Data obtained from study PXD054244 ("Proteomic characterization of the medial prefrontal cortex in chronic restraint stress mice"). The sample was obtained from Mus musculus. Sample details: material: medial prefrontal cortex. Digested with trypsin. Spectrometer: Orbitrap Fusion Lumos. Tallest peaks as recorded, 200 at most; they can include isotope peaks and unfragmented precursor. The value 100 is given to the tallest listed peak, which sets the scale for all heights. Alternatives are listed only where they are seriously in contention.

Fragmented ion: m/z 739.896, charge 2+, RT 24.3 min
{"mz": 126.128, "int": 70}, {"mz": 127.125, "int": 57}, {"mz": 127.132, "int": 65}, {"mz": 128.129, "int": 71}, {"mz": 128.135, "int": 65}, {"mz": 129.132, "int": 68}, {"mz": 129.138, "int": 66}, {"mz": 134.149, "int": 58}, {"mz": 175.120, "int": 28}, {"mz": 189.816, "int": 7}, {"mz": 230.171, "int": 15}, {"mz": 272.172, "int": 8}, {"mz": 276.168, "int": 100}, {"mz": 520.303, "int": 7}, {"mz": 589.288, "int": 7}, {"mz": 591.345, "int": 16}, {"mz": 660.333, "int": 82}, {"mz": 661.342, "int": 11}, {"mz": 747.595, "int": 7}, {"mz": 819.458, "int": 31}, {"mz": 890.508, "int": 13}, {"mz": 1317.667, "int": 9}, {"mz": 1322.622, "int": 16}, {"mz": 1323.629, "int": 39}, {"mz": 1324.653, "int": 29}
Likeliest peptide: [TMTpro]-GSAALDAPTDTR, probability 99%
PTMs: a TMTpro tag on the N-terminus
Intensity explained: 85%
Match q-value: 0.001
From protein: DNA repair endonuclease XPF (Ercc4, Q9QZD4)
Residues: 660-671
Species: Mus musculus
Assignments:
reporter	126.128
reporter	127.125
reporter	127.132
reporter	128.129
reporter	128.135
reporter	129.132
reporter	129.138
reporter	134.149
y1	175.120
y2	276.168
b3	520.303
y5	589.288
b4	591.345
y6	660.333
y6 isotope	661.342
b6	819.458